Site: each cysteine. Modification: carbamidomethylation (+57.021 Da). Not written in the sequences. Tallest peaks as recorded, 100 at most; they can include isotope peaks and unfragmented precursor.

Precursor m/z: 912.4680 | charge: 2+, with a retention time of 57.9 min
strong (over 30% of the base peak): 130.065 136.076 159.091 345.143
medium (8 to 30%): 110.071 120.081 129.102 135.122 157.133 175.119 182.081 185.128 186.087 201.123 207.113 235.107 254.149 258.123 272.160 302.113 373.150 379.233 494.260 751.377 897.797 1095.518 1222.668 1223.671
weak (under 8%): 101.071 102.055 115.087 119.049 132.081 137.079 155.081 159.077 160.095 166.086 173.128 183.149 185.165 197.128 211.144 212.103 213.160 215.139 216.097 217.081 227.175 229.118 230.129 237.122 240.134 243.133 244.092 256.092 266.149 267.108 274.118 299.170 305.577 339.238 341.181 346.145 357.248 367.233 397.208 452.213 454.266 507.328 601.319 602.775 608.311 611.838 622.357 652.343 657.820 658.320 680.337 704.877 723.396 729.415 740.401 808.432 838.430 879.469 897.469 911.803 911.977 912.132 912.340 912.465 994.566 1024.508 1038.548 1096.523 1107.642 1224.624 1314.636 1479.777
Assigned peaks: E immonium at 102.055, Y immonium at 136.076, Y immonium+i at 137.079, a(2) at 157.133, internal AS at 159.077, W immonium at 159.091, W immonium+i at 160.095, internal SL-CO at 173.128, y(1) at 182.081, b(2) at 185.128, internal SL at 201.123, internal AY-CO at 207.113, internal SE at 217.081, internal ID at 229.118, internal WA-CO at 230.129, internal AY at 235.107, b(3)-H2O at 254.149, internal WA at 258.123, internal PPA at 266.149, b(3) at 272.160, internal DW-CO at 274.118, internal DW at 302.113, y(2) at 345.143, y(2)+i at 346.145, b(4)-H2O at 367.233, internal DWA at 373.150, internal PPAI at 379.233, internal PAID at 397.208, b(5)-H2O at 454.266, internal PPAID at 494.260, b(6) at 601.319, b(12)^2 at 611.838, internal PPAIDW at 680.337, b(13)^2 at 704.877, b(7) at 729.415, b(14)^2 at 740.401, precursor^2 at 912.465, b(10) at 994.566, y(9) at 1095.518, y(9)+i at 1096.523, b(11) at 1107.642, b(12) at 1222.668, b(12)+i at 1223.671, b(14) at 1479.777
Match: LASLSEKPPAIDWAYY
Confidence: near certain
Other possibilities: none close
Modified residues: none
Chemical formula: C87H126N18O25
Error: +4.0 ppm
Explained intensity: 59%
Backbone bonds with an ion: 10 of 15
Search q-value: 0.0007
From protein: ATP synthase peripheral stalk subunit d, mitochondrial (Atp5pd, Q9DCX2)
Protein positions: 42-57
Precursor neutral mass: 1822.921 Da
Specificity: one end was not made by the enzyme

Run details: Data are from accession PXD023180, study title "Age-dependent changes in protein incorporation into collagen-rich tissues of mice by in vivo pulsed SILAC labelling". Source species: Mus musculus. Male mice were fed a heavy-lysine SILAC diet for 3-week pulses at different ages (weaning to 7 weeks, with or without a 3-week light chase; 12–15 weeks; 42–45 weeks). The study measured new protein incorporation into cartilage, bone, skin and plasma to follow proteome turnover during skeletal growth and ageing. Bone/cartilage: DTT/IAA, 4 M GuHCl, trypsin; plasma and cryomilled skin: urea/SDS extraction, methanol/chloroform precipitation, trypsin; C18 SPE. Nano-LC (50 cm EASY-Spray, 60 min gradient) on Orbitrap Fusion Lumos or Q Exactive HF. Experimental condition: treatment: pulsed SILAC heavy lysine diet. The protease here was trypsin. Fragment ions were generated by HCD.